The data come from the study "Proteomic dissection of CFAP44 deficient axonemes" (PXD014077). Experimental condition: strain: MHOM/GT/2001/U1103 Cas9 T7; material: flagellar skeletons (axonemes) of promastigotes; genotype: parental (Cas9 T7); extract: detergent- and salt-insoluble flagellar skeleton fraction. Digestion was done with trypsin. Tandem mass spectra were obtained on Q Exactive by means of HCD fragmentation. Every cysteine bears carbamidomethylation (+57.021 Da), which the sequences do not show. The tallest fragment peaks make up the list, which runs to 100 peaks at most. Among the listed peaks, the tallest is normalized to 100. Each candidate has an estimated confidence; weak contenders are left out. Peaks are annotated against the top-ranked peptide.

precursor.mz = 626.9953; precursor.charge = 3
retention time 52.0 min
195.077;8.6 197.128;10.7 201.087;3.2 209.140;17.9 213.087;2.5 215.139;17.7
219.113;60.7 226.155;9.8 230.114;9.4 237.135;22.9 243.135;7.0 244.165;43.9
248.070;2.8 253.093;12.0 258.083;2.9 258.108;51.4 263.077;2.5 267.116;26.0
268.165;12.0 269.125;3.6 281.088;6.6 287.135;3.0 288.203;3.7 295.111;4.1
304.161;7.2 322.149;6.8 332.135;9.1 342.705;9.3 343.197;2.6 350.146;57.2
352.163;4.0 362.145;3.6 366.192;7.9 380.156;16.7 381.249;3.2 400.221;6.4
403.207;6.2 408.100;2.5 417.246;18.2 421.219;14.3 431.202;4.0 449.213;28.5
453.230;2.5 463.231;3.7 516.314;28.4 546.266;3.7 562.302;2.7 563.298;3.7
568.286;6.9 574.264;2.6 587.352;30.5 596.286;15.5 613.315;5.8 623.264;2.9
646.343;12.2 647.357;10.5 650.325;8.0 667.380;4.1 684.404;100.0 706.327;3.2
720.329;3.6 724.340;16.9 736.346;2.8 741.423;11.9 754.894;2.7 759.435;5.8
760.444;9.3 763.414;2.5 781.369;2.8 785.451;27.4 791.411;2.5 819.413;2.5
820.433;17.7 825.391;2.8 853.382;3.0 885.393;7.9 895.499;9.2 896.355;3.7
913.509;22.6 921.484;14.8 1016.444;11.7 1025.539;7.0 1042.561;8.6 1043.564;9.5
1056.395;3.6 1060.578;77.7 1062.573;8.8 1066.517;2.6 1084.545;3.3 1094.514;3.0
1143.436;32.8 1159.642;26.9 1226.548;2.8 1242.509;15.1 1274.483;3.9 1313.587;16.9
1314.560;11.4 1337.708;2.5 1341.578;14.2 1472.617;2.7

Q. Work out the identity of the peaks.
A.
230.114	a3+
258.108	b3+
268.165	internal-PAV
287.135	y2-NH3+
304.161	y2+
342.705	y6++
350.146	internal-PDH
352.163	internal-DHV
381.249	internal-PAVI
400.221	y3-NH3+
417.246	y3+
449.213	internal-PDHV
463.231	internal-IPDH
516.314	y4+
587.352	y5+
596.286	internal-PDHVF
667.380	y6-NH3+
684.404	y6+
720.329	b7+
724.340	internal-PDHVFQ
754.894	y13++
785.451	y7+
895.499	y8-H2O+
913.509	y8+
1042.561	y9-H2O+
1043.564	y9-H2O+ M+1
1060.578	y9+
1094.514	b10+
1159.642	y10+

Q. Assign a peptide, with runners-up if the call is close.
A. GAEIPDHVFQTPAVIER, probability 99%

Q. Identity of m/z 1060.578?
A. m/z 1060.578 is assigned as y9+, that is, the last 9 residues (FQTPAVIER), charge 1+.

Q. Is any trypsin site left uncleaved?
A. No site was missed.

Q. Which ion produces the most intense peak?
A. The peak at m/z 684.404 is the ion y6+, which here means the last 6 residues (PAVIER), charge 1+.

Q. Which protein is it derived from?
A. Cytochrome c oxidase subunit V (LMXM_26_1710, E9AYF0), residues 168 to 184.